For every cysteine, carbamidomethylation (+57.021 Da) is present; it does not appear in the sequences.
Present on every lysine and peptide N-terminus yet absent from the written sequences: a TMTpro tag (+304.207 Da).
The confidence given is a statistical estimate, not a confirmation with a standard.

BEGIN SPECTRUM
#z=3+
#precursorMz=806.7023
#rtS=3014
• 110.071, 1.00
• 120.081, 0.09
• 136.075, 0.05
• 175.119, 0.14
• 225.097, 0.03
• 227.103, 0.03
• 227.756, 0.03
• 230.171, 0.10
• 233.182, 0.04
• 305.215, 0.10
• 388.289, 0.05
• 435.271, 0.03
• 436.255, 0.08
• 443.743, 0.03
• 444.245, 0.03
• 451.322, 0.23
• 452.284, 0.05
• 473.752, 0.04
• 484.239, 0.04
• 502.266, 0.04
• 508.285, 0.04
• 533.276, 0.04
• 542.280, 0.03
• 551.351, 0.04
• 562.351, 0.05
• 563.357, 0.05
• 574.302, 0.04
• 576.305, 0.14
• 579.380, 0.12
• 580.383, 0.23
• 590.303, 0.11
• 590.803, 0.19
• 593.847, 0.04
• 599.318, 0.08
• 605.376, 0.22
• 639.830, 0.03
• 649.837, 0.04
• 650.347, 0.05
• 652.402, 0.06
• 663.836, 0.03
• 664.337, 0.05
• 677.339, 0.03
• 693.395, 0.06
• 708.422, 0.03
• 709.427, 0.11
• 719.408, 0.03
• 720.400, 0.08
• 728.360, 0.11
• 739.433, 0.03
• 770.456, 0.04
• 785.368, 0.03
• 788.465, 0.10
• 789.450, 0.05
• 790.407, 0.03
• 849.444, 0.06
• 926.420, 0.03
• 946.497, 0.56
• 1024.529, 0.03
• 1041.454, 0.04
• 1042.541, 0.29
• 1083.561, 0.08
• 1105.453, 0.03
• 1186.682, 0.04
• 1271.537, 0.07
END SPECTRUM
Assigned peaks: 175.119 [y1] | 435.271 [y3] | 605.376 [y5] | 720.400 [y6] | 849.444 [y7] | 946.497 [y8] | 473.752 [y8^2] | 1083.561 [y9] | 542.280 [y9^2] | 436.255 [b1] | 599.318 [b2] | 728.360 [b3] | 1105.453 [b6] | 533.276 [y9-H2O^2] | 926.420 [b5-CH4SO] | 1041.454 [b6-CH4SO] | 1271.537 [b8-CH4SO] | 785.368 [precursor-CH4SO^3] | 227.103 [internal PE] | 110.071 [imm H] | 120.081 [imm F] | 136.075 [imm Y] | 305.215 [tag ion]
Match: MYEM(ox)DDTEHPEDGIFIR
Estimated confidence: secure
Modifications: oxidation on M4
Theoretical neutral mass: 2417.0840 Da
Backbone bonds with an ion: 11 of 16
From protein: Mitotic checkpoint protein BUB3 (BUB3, O43684)
Organism: Homo sapiens
Cleavage: one end was not made by the enzyme

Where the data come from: Sample source (organism): Homo sapiens. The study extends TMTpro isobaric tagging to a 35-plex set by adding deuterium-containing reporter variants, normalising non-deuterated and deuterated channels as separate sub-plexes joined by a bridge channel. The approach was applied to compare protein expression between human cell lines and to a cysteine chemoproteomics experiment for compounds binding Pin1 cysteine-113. Conditions of this sample: material: cells. Peptides were produced with trypsin as the protease. The method of fragmentation was HCD.